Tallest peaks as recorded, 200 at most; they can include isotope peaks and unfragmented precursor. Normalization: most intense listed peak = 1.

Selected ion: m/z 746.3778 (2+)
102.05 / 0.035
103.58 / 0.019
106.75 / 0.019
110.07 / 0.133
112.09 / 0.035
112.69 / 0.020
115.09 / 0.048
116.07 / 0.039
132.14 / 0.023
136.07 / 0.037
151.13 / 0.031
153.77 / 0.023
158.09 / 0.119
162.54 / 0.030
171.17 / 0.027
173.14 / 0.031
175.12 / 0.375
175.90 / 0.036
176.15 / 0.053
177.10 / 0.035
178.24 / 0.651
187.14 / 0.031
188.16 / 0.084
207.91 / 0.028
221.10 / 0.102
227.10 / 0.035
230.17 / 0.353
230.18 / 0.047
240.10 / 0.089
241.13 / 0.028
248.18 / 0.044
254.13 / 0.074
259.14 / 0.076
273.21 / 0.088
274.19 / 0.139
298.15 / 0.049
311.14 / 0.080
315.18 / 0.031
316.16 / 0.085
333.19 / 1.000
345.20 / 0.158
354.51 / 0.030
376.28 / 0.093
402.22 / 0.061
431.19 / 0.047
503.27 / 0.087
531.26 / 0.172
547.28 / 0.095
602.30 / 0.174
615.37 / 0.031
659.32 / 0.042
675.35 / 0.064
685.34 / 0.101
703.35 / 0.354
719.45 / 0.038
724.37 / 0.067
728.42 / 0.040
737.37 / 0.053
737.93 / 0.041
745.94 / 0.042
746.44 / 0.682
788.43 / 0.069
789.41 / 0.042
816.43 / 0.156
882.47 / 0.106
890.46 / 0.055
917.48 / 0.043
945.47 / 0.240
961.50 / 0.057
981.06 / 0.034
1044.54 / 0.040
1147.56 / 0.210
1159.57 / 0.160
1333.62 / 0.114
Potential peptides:
1) [+229.1629]-DGEATLEVDGTR: almost certain, 99%
Mass error: -0.3 ppm; Share of listed intensity explained: 56%; Source protein: Growth arrest-specific protein 6 (GAS6, Q14393); Species: Homo sapiens
Peak labels: y(1) (175.12), y(3) (333.19), y(5) (547.28), y(7) (789.41), y(8) (890.46), y(9) (961.50), y(11) (1147.56), b(1) (345.20), b(2) (402.22), b(3) (531.26), b(4) (602.30), b(5) (703.35), b(6) (816.43), b(7) (945.47), b(8) (1044.54), b(9) (1159.57), y(1)-NH3 (158.09), y(2)-NH3 (259.14), y(3)-H2O (315.18), y(3)-NH3 (316.16), y(4)-NH3 (431.19), b(5)-H2O (685.34), a(3) (503.27), a(5) (675.35), a(6) (788.43), a(7) (917.48), prec-H2O++ (737.37), imm E (102.05), imm R-NH3 (112.09), intact tag (230.17)

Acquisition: The origin of the sample is Homo sapiens. The study measures time-resolved protein secretion of the hepatocyte cell lines HepG2 and HepaRG after acute-phase stimulation with IL1b or IL6, using short serum-free collection windows over several days. It also tests ADAM and matrix metalloprotease inhibitors, such as TAPI-0, for their effect on cell surface shedding. Samples were multiplexed with TMT labels. Conditions of this sample: material: secretome (cell culture supernatant). The peptides result from digestion with trypsin. The data come from Q Exactive.